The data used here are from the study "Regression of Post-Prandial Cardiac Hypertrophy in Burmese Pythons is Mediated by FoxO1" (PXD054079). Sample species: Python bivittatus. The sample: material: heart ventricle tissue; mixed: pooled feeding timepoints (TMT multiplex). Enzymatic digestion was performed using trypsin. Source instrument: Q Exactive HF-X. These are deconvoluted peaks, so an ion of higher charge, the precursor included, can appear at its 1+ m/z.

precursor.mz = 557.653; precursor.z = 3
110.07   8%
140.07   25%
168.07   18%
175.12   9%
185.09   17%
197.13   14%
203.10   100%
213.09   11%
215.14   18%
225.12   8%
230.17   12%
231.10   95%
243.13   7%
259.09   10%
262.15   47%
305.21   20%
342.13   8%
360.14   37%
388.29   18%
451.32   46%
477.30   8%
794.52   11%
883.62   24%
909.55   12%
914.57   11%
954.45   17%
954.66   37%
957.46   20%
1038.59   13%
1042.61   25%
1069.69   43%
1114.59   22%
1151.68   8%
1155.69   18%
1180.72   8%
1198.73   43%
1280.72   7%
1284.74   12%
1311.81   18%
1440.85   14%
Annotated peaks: 451.32: y1 +K[TMTpro] | 883.62: y2 +K[TMTpro] | 954.66: y3 +A | 1069.69: y4 +D | 1198.73: y5 +E | 1311.81: y6 +L | 1440.85: y7 +E | 231.10: b2 +TE | 360.14: b3 +E | 1180.72: y5-18 | 213.09: b2-18 | 342.13: b3-18 | 203.10: a2 | 215.14: int(EL-28) | 225.12: int(EL-18) | 243.13: int(EL) | 259.09: int(EE) | 305.21: cleaved tag
Hits:
#1 TEELEDAK[TMTpro]K[TMTpro] [near certain, 99%]
Elemental formula: C60[13C]14H125N13[15N]4O25
Theoretical neutral mass: 1669.9384 Da
Bonds covered: 7 of 8
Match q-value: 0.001
Species: Python bivittatus
Observed mass: 1669.937 Da